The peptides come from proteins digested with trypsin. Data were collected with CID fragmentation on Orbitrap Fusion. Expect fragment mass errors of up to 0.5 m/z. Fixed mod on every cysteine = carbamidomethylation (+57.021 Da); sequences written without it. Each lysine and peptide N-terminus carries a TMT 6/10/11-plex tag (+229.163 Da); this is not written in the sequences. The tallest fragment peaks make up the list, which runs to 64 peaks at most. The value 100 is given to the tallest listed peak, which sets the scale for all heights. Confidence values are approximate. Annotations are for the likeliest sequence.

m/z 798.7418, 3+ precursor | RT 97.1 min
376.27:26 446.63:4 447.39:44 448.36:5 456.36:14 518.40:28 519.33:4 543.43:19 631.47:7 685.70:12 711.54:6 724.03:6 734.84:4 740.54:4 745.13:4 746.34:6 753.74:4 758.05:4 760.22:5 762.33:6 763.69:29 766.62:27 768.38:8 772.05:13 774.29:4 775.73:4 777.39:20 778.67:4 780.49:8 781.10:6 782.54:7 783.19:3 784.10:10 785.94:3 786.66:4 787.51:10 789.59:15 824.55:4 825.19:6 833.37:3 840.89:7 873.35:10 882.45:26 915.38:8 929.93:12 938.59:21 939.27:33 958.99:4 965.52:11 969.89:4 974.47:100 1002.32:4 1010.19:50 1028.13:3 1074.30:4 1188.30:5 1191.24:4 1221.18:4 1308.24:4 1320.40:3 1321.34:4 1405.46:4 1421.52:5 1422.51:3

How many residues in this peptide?
18 residues.

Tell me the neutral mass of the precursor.
Evaluating 3 × (m/z − 1.00728) gives 2393.204 Da.

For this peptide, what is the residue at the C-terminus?
The residue is lysine (K).

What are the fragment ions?
376.27 = y1 | 447.39 = y2 | 518.40 = y3 | 631.47 = y4 | 969.89 = y16++ | 456.36 = b2 | 543.43 = b3 | 768.38 = b5 | 724.03 = b11++ | 882.45 = b14++ | 939.27 = b15++ | 974.47 = b16++ | 1010.19 = b17++ | 873.35 = b14-H2O++ | 929.93 = b15-H2O++ | 965.52 = b16-H2O++ | 448.36 = y2 13C | 519.33 = y3 13C

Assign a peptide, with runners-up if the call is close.
LLSPQM[Oxidation]SGEEEDSDLAAK
P(correct): 99%

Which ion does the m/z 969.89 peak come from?
m/z 969.89 = y16++; the last 16 residues (SPQMSGEEEDSDLAAK), charge 2+.